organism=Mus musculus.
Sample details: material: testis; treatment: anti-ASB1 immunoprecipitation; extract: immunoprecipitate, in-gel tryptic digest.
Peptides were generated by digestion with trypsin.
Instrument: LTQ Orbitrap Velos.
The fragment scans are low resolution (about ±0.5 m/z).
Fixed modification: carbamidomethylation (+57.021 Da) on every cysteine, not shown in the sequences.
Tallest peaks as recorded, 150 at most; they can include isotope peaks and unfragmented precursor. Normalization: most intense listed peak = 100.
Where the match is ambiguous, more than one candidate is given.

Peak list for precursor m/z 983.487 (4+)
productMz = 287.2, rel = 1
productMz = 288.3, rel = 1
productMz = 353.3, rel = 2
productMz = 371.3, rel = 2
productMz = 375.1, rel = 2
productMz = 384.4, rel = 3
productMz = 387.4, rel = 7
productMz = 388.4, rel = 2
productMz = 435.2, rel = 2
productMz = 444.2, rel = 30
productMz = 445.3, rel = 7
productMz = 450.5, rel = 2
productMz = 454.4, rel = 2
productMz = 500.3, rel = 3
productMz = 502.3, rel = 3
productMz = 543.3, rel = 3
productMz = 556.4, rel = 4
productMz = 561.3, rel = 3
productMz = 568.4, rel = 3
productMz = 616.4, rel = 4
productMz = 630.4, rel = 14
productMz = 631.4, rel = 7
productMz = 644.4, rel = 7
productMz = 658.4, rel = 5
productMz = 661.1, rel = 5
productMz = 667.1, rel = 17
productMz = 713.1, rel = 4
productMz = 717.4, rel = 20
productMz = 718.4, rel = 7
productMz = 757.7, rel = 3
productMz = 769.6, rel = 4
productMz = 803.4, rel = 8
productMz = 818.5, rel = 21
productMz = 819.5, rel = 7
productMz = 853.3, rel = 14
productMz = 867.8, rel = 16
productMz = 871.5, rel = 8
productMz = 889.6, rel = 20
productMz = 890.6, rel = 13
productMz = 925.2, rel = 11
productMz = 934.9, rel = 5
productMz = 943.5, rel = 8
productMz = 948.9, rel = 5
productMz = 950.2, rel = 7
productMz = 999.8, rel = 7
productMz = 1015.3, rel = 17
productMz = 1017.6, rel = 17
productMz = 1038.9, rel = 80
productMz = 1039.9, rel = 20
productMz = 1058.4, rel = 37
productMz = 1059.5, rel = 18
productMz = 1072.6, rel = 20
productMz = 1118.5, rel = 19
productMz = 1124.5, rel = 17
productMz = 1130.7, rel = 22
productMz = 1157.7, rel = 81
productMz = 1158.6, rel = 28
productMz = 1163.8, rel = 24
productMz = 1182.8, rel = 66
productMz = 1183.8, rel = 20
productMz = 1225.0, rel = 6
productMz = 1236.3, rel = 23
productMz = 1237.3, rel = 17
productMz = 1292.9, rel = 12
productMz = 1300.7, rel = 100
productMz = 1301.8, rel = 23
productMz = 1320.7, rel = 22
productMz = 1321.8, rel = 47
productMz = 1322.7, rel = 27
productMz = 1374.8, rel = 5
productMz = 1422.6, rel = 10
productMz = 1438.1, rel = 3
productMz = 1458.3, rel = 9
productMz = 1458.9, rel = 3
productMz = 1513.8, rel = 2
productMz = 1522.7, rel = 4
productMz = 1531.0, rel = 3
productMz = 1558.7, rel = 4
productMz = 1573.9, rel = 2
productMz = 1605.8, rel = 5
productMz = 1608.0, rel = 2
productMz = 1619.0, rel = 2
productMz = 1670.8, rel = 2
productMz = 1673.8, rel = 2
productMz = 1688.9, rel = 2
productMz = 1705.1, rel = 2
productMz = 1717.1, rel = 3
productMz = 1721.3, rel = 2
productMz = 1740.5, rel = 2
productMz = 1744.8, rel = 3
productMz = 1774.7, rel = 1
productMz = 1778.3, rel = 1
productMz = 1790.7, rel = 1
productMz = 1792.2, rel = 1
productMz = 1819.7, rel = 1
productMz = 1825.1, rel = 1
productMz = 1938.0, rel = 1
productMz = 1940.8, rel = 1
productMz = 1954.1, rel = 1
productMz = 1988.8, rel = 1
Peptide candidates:
- ILDILGETCKSEPVKEEGSELE[+14.0157]QPFAQATSSVGPDR, probability 0.10
- ILDILGETCKSEPVKEEGSE[+14.0157]LEQPFAQATSSVGPDR, probability 0.05
- ILDILGETCKSEPVKEE[+14.0157]GSELEQPFAQATSSVGPDR, probability 0.05
- ILDILGETCKSEPVKE[+14.0157]EGSELEQPFAQATSSVGPDR, probability 0.05
These differ only in where the modification sits.
Observed mass: 3929.919 Da
Peak assignments for the first candidate: 387.4: y3, 388.4: y3 isotope, 444.2: y4, 543.3: y5, 568.4: b5, 630.4: y6, 631.4: y6 isotope, 667.1: y13++ or b18+++, 717.4: y7, 718.4: y7 isotope, 818.5: y8, 819.5: y8 isotope, 871.5: y9-H2O, 889.6: y9, 890.6: y9 isotope, 1015.3: b27+++, 1017.6: y10, 1038.9: b28+++, 1072.6: b29+++, 1124.5: y21++ or b31-H2O+++, 1130.7: b31+++, 1157.7: b32-H2O+++ or b32-NH3+++, 1236.3: b22++, 1422.6: b25++, 1458.9: y27++, 1608.0: b29++, 1717.1: y16